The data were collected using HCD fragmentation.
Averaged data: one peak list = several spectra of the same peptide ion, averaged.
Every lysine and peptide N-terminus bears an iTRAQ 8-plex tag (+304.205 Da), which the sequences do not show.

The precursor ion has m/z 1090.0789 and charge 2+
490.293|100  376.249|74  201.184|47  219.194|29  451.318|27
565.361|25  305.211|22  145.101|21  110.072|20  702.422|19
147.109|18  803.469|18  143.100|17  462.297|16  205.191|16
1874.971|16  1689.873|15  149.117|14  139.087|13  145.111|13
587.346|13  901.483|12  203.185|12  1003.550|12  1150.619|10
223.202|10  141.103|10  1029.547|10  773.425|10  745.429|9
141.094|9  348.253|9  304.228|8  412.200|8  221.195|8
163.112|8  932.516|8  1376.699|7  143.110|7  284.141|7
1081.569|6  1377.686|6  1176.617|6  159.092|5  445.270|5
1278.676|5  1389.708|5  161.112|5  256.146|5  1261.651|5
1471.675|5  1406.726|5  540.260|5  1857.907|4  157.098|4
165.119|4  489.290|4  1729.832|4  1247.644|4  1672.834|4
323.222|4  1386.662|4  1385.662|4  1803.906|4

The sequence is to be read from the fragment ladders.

The precursor sits at m/z 1090.0789 with charge 2+, so the neutral mass is 2178.143 Da.

y series, reading in from the C-terminus, initial value water plus a proton (19.018):
y1 451.318: +432.300 = K(+304.21)
y2 565.361: +114.043 = N
y3 702.422: +137.061 = H
y4 803.469: +101.047 = T
y5 932.516: +129.047 = E
y6 1003.550: +71.034 = A
y7 1150.619: +147.069 = F
y8 1278.676: +128.057 = Q
y9 1406.726: +128.050 = Q
y11 1689.873: +283.147 = tentatively P + W, order unknown
y12 1803.906: +114.033 = N
Subtract the last y ion from the whole peptide (MH+): 375.24 = A with the terminal +304.21

The b series goes from the N-terminus, and its starting value is a proton (1.007):
b1 376.249: +375.242 = A with the terminal +304.21
b2 490.293: +114.044 = N
b3 587.346: +97.053 = P
b4 773.425: +186.079 = W
b5 901.483: +128.058 = Q
b6 1029.547: +128.064 = Q
b7 1176.617: +147.070 = F
b8 1247.644: +71.027 = A
b9 1376.699: +129.055 = E

The match is ANPWQQFAETHNK (calculated mass 2178.143 Da).

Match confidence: high
Peak annotations: 451.318: y1 | 565.361: y2 | 702.422: y3 | 803.469: y4 | 932.516: y5 | 1003.550: y6 | 1150.619: y7 | 1278.676: y8 | 1406.726: y9 | 1689.873: y11 | 1803.906: y12 | 376.249: b1 | 490.293: b2 | 587.346: b3 | 773.425: b4 | 901.483: b5 | 1029.547: b6 | 1176.617: b7 | 1247.644: b8 | 1376.699: b9 | 1261.651: y8-NH3 | 1389.708: y9-NH3 | 1672.834: y11-NH3 | 348.253: a1 | 462.297: a2 | 745.429: a4 | 1081.569: precursor-NH3²⁺ | 256.146: internal-PW-CO | 284.141: internal-PW | 412.200: internal-PWQ | 540.260: internal-PWQQ | 110.072: Imm-H | 159.092: Imm-W | 305.211: tag ion | 1377.686: b9 isotope